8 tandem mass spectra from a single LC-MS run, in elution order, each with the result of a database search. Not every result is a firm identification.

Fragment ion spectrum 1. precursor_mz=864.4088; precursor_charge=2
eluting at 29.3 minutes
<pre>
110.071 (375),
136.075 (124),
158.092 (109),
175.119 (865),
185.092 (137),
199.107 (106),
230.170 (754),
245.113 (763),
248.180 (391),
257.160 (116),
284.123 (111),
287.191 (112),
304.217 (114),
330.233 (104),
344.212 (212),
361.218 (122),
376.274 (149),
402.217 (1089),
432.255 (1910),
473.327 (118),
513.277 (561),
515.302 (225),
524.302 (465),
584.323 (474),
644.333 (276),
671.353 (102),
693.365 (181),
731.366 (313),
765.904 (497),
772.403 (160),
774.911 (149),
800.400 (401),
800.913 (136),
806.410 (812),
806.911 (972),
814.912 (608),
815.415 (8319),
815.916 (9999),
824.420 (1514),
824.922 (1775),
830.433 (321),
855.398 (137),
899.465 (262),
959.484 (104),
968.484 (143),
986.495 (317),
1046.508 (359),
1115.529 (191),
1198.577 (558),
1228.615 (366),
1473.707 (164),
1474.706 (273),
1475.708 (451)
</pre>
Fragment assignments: 158.09: y1-NH3 | 175.12: y1 | 185.09: int. SP | 230.17: tag ion | 257.16: y2-NH3 | 284.12: int. PDA | 287.19: b1 | 361.22: y3 | 402.22: b2 | 432.26: y4 | 515.30: b3 | 584.32: b4-H3PO4 | 644.33: y6 | 671.35: b5-H3PO4 | 731.37: y7 | 800.40: b6-H3PO4 | 815.42: prec-H3PO4^2+ | 815.92: prec-H3PO4^2+ isotope | 830.43: y8 | 855.40: prec-H2O^2+ | 899.47: b7-H3PO4 | 959.48: y9 | 986.50: b8-H3PO4 | 1046.51: y10 | 1115.53: y11-H3PO4 | 1198.58: b10-H3PO4 | 1228.62: y12-H3PO4
Peptide candidates:
  [+229.1629]-GDLS[+79.9663]SEVSPDASVR (near certain)
Residues whose order the peaks leave open: P9-D10, S12-V13

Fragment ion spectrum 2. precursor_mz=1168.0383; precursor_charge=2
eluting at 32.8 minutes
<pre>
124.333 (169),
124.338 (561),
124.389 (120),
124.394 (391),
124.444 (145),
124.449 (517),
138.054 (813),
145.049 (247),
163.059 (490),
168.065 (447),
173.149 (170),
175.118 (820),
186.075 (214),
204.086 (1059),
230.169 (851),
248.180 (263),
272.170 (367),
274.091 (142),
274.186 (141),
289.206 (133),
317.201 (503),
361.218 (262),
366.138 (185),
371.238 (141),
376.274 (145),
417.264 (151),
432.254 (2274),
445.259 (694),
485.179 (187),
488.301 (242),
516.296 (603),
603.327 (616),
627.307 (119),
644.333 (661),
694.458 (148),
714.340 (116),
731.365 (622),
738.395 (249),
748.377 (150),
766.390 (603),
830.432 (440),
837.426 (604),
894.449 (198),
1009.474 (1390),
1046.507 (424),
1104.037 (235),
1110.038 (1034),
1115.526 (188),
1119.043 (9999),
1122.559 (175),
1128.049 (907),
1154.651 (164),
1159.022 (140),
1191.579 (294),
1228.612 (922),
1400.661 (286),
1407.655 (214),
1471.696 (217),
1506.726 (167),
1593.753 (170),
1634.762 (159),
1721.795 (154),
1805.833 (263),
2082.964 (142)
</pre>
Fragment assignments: 175.12: y1 | 230.17: tag ion | 274.19: y2 | 289.21: a1 | 317.20: b1 | 361.22: y3 | 417.26: a2 | 432.25: y4 | 445.26: b2 | 488.30: a3 | 516.30: b3 | 603.33: b4 | 627.31: y6-NH3 | 644.33: y6 | 714.34: y7-NH3 | 731.37: y7 | 738.40: a5 | 748.38: b5-H2O | 766.39: b5 | 830.43: y8 | 837.43: b6 | 894.45: b7 | 1009.47: b8 | 1046.51: y10 | 1115.53: y11-H3PO4 | 1119.04: prec-H3PO4^2+ | 1122.56: b9 | 1159.02: prec-H2O^2+ | 1191.58: b10-H3PO4 | 1228.61: y12-H3PO4 | 1400.66: y14-H3PO4 | 1407.66: b12-H3PO4 | 1471.70: y15-H3PO4 | 1506.73: b13-H3PO4 | 1593.75: b14-H3PO4 | 1634.76: y16-H3PO4 | 1721.80: y17-H3PO4 | 1805.83: b16-H3PO4
Peptide candidates:
  [+229.1629]-SQASYAGDLS[+79.9663]SEVSPDASVR (near certain)
Residues whose order the peaks leave open: S11-E12, P15-D16

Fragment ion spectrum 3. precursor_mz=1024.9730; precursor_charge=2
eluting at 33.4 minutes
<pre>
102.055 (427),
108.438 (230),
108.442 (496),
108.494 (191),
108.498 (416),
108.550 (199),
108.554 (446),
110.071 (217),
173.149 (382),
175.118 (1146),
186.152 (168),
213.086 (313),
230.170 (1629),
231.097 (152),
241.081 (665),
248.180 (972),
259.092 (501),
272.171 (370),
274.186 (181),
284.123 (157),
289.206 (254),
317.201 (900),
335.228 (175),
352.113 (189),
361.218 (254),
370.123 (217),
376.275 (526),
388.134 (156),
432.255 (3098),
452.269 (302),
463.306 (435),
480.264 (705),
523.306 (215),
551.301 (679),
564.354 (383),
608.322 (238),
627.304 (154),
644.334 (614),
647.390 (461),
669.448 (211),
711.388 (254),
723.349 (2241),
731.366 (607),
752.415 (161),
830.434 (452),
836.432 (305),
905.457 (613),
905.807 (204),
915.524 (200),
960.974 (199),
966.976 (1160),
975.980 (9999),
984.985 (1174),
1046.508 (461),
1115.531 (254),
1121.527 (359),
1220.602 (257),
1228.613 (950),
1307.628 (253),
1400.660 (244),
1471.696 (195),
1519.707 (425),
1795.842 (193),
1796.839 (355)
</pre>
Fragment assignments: 102.06: immonium E | 175.12: y1 | 213.09: int. PD | 230.17: tag ion | 274.19: y2 | 284.12: int. PDA | 289.21: a1 | 317.20: b1 | 361.22: y3 | 432.26: y4 | 452.27: a2 | 480.26: b2 | 523.31: a3 | 551.30: b3 | 608.32: b4 | 627.30: y6-NH3 | 644.33: y6 | 723.35: b5 | 731.37: y7 | 830.43: y8 | 836.43: b6 | 905.46: b7-H3PO4 | 975.98: prec-H3PO4^2+ | 1046.51: y10 | 1115.53: y11-H3PO4 | 1121.53: b9-H3PO4 | 1220.60: b10-H3PO4 | 1228.61: y12-H3PO4 | 1307.63: b11-H3PO4 | 1400.66: y14-H3PO4 | 1471.70: y15-H3PO4 | 1519.71: b13-H3PO4
Peptide candidates:
  [+229.1629]-SYAGDLS[+79.9663]SEVSPDASVR (near certain)
Residues whose order the peaks leave open: S8-E9, P12-D13

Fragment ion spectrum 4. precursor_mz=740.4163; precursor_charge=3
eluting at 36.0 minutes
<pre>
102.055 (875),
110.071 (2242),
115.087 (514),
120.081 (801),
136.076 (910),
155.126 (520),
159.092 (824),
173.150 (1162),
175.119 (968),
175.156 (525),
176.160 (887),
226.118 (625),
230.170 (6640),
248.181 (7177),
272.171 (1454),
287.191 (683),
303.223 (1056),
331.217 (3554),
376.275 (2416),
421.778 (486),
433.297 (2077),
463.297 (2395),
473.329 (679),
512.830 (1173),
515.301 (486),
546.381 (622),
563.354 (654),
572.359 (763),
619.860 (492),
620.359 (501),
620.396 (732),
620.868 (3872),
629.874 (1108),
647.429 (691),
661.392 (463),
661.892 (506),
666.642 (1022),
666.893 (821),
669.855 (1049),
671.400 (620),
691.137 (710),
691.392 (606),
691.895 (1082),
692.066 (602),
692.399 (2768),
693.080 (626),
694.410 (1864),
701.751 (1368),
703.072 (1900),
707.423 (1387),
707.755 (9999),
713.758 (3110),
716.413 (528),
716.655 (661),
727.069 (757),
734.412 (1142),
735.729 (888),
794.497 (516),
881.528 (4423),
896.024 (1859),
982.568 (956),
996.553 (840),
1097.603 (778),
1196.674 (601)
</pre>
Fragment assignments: 120.08: immonium F | 230.17: tag ion | 303.22: a1 | 331.22: b1 | 376.28: y1 | 421.78: b4^2+ | 433.30: y2 | 463.30: b5-H2O^2+ | 512.83: b6-H2O^2+ | 546.38: y3 | 563.35: b7-H3PO4^2+ | 620.87: b8-H3PO4^2+ | 647.43: y4 | 669.86: b8^2+ | 707.76: prec-H3PO4^3+ | 734.41: prec-H2O^3+ | 794.50: y5 | 881.53: y6 | 896.02: y13-H3PO4^2+ | 996.55: y7
Peptide candidates:
  [+229.1629]-TPGK[+229.1629]TVT[+79.9663]N[+0.9840]SFTIGK[+229.1629] (likely)
  [+229.1629]-TPGK[+229.1629]T[+79.9663]VTNSFTIGK[+229.1629] selected as M+1 (long shot)

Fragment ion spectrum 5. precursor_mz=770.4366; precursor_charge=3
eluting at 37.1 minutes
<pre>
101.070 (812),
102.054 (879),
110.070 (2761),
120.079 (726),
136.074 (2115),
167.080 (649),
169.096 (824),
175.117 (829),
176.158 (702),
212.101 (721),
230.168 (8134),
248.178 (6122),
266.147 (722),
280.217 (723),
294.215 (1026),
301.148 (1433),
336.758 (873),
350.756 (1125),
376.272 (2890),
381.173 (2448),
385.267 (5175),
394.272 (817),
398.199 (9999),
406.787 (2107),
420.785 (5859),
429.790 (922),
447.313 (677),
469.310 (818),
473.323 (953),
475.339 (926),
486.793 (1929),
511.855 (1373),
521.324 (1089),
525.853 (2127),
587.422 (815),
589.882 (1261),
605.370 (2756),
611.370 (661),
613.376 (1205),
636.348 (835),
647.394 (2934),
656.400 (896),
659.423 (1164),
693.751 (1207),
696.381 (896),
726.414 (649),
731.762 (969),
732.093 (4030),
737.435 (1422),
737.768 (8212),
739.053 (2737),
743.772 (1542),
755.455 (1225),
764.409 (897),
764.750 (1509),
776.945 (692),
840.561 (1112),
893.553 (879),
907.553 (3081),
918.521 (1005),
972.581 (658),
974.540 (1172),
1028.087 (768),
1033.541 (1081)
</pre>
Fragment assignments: 101.07: immonium Q | 136.07: immonium Y | 169.10: int. AP | 230.17: tag ion | 266.15: int. PPA | 294.22: b1^2+ | 301.15: y3 | 350.76: b2^2+ | 381.17: y4-NH3 | 385.27: b3-H3PO4^2+ | 398.20: y4 | 420.79: b4-H3PO4^2+ | 469.31: b5-H3PO4^2+ | 521.32: int. YK[+229.1629] | 525.85: b6-H3PO4^2+ | 587.42: b1 | 589.88: b7-H3PO4^2+ | 636.35: int. DYK[+229.1629] | 647.39: b8-H3PO4^2+ | 696.38: b8^2+ | 737.77: prec-H3PO4^3+ | 755.46: y5 | 764.41: int. QDYK[+229.1629] | 764.75: prec-NH3^3+ | 840.56: b4-H3PO4 | 907.55: b10-H3PO4^2+ | 918.52: y6 | 974.54: int. PLQDYK[+229.1629] | 1033.54: y7
Peptide candidates:
  [+229.1629]-K[+229.1629]LS[+79.9663]APLQDYK[+229.1629]PPAN (near certain)
Residues whose order the peaks leave open: S3-Q7, P12-N14

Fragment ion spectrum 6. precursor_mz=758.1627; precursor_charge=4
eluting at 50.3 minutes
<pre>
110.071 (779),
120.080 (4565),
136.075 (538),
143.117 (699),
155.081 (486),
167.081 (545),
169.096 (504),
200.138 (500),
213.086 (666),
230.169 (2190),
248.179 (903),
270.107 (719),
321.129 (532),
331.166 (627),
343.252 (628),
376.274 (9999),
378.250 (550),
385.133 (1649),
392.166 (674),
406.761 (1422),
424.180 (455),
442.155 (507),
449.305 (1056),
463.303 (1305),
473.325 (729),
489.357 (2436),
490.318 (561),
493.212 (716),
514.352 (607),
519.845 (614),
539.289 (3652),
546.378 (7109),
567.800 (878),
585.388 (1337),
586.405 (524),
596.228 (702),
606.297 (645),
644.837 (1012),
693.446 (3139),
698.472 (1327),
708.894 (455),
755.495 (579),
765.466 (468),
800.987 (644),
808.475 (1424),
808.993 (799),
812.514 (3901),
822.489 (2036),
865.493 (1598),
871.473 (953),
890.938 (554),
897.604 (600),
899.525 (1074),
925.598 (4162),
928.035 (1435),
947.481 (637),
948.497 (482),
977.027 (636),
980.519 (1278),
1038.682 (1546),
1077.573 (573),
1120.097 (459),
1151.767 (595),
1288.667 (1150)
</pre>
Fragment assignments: none
Peptide candidates: unassigned

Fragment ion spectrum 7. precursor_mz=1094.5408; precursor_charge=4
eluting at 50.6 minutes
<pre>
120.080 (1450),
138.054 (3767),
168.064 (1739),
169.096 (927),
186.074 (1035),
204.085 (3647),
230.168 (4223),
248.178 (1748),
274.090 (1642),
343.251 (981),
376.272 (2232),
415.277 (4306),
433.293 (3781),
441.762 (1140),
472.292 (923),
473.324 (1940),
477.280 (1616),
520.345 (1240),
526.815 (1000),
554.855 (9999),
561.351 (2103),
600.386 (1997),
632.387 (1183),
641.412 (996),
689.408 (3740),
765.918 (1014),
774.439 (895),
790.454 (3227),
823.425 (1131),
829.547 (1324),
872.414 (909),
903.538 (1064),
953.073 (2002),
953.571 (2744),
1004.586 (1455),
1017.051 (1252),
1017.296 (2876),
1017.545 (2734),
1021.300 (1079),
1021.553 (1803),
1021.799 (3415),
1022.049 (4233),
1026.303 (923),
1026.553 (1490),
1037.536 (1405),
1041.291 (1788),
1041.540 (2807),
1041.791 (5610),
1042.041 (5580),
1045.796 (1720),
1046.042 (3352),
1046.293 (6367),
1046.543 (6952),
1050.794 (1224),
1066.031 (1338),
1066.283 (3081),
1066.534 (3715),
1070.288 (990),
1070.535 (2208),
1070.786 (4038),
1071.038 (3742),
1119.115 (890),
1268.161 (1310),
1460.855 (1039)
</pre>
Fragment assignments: 120.08: immonium F | 230.17: tag ion | 343.25: b1 | 376.27: y1 | 415.28: b3^2+ | 433.29: y2 | 472.29: b2 | 520.35: b5^2+ | 554.86: b6-H3PO4^2+ | 561.35: y3 | 632.39: y4 | 641.41: int. SK[+229.1629]PV | 689.41: y5 | 765.92: b10-H3PO4^2+ | 790.45: y6 | 829.55: b3 | 903.54: y7 | 953.07: y14^2+ | 953.57: y14^2+ isotope | 1004.59: y8 | 1119.12: y17^2+ | 1268.16: y21-H3PO4^2+ | 1460.86: y12
Peptide candidates:
  [+229.1629]-IEK[+229.1629]PLS[+79.9663]PSS[+79.9663]ANGGS[+79.9663]DC[+57.0215]GDSK[+229.1629]PVFLTLTGAQGK[+229.1629] (toss-up)
  [+229.1629]-IEK[+229.1629]PLS[+79.9663]PS[+79.9663]SANGGS[+79.9663]DC[+57.0215]GDSK[+229.1629]PVFLTLTGAQGK[+229.1629] (toss-up)
  [+229.1629]-IEK[+229.1629]PLS[+79.9663]PS[+79.9663]S[+79.9663]ANGGSDC[+57.0215]GDSK[+229.1629]PVFLTLTGAQGK[+229.1629] (long shot)
Localization is not certain.

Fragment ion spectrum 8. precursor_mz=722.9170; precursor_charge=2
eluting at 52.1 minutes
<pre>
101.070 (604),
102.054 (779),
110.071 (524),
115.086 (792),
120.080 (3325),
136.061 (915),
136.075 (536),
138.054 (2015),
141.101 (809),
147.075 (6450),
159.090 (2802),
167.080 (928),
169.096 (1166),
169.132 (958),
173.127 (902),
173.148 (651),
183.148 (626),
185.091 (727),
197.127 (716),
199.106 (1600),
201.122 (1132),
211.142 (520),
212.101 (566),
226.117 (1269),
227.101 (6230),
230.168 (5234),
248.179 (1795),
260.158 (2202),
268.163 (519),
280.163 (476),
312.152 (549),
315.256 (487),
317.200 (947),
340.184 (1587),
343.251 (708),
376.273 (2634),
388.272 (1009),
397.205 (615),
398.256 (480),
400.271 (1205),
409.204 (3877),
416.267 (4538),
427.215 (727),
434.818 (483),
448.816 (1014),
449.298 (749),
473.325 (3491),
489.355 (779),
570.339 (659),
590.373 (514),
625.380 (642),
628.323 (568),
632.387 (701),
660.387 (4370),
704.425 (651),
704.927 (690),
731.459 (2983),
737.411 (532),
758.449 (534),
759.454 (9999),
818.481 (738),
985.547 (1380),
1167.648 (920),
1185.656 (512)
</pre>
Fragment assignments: 101.07: immonium Q | 102.05: immonium E | 120.08: immonium F | 147.08: y1 | 230.17: tag ion | 260.16: y2 | 317.20: b1 | 340.18: int. PEL | 388.27: a2 | 398.26: b2-H2O | 416.27: b2 | 427.22: int. PELS | 632.39: a4 | 660.39: b4 | 731.46: a5 | 759.45: b5 | 985.55: b7 | 1167.65: b9-H2O | 1185.66: b9
Peptide candidates:
  [+229.1629]-SVPFVPELSLQ (near certain)
Residues whose order the peaks leave open: P3-F4, P6-E7, L8-S9

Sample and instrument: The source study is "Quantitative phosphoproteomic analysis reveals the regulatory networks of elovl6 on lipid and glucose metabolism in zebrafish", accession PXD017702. Sample origin: Danio rerio. Liver lysis in 8 M urea, trypsin digestion, TMT labelling and pooling, high-pH reverse-phase fractionation into 6 fractions, IMAC phosphopeptide enrichment; nanoLC (EASY-nLC 1000) Q Exactive Plus DDA, HCD. Sample details: material: liver; extract: IMAC phosphopeptide enrichment; tmt mix: wild type and elovl6 knockout livers. The sample was digested using trypsin. The fragmentation method was HCD, and the measurements were made on Q Exactive Plus.